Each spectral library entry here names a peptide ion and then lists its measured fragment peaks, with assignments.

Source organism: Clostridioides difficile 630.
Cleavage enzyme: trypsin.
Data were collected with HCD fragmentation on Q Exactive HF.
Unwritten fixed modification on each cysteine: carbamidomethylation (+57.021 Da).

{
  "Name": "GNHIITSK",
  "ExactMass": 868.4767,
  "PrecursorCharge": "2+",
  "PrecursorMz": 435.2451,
  "mz_array": [102.056, 104.053, 110.072, 112.087, 120.081, 127.050, 129.103, 130.087, 136.076, 147.113, 155.045, 158.101, 172.072, 175.119, 190.053, 199.108, 203.122, 205.097, 210.951, 211.789, 212.947, 216.134, 223.156, 230.150, 233.092, 234.145, 251.151, 264.111, 272.125, 291.120, 292.104, 294.149, 303.179, 307.161, 309.131, 335.193, 336.200, 338.182, 340.699, 346.225, 349.714, 364.234, 371.240, 377.194, 389.708, 394.220, 395.199, 405.188, 417.729, 422.216, 426.731, 448.276, 467.224, 518.268, 535.300, 556.282, 561.359, 574.283, 627.255, 638.283, 673.354, 698.422, 737.340, 755.347],
  "intensity_array": [3, 16, 44, 3, 10, 7, 100, 34, 17, 40, 6, 18, 2, 15, 5, 6, 35, 2, 11, 4, 3, 12, 10, 3, 3, 23, 9, 3, 3, 21, 23, 2, 3, 6, 30, 20, 3, 8, 3, 3, 20, 3, 42, 7, 3, 5, 7, 12, 12, 16, 10, 18, 3, 4, 5, 3, 21, 19, 29, 11, 7, 2, 3, 6],
  "label": ["", "", "H immonium", "", "", "", "y1-H2O", "y1-NH3", "", "y1", "b2-NH3", "", "b2", "", "", "", "", "", "", "", "", "y2-H2O", "internal HI-CO", "", "", "y2", "internal HI", "", "", "b3-H2O", "b3-NH3", "", "", "", "b3", "y3", "", "", "", "", "y6²⁺", "internal HII", "", "", "", "a4", "", "b4-NH3", "", "b4", "precursor-NH3²⁺", "y4", "", "b5-NH3", "b5", "", "y5", "", "", "", "", "y6", "", ""]
}
Certainty: high, 99%